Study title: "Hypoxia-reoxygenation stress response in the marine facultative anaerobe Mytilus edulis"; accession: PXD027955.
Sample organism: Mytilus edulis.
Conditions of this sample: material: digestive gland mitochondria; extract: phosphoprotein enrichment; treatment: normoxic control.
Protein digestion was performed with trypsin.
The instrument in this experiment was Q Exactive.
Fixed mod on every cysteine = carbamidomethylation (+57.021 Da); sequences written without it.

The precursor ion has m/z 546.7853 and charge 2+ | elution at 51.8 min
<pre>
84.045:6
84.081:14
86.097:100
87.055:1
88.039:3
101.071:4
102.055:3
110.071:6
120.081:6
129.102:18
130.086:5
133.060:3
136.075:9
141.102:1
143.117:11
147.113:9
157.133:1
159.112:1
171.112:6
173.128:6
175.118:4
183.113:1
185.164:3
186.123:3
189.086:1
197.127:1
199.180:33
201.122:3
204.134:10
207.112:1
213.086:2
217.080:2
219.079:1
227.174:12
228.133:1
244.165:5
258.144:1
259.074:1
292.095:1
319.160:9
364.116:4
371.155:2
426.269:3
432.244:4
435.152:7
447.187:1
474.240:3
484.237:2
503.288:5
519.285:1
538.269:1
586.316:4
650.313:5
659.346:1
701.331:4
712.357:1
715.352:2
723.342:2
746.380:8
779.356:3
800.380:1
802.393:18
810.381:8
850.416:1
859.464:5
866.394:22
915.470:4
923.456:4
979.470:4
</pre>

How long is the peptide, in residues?
Residue count: 10.

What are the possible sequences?
ILSEM(ox)AIDGK - 99%

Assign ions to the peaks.
* 84.045 = imm E-18
* 84.081 = imm K-17
* 86.097 = imm L/I
* 88.039 = imm D
* 102.055 = imm E
* 129.102 = y1-18
* 130.086 = y1-17
* 147.113 = y1
* 173.128 = int(LS-28)
* 183.113 = int(LS-18)
* 186.123 = y2-18
* 189.086 = int(SE-28)
* 199.180 = a2
* 201.122 = int(LS)
* 204.134 = y2
* 217.080 = int(SE)
* 219.079 = int(M(ox)A)
* 227.174 = b2
* 319.160 = y3
* 364.116 = int(SEM(ox))
* 432.244 = y4
* 435.152 = int(SEM(ox)A)
* 447.187 = int(M(ox)AID)
* 503.288 = y5
* 538.269 = prec-17^2
* 586.316 = y6-64
* 650.313 = y6
* 779.356 = y7
* 802.393 = y8-64
* 866.394 = y8
* 915.470 = y9-64
* 979.470 = y9

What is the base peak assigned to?
The peak at m/z 86.097 is assigned to imm L/I, which represents the immonium ion of leucine or isoleucine.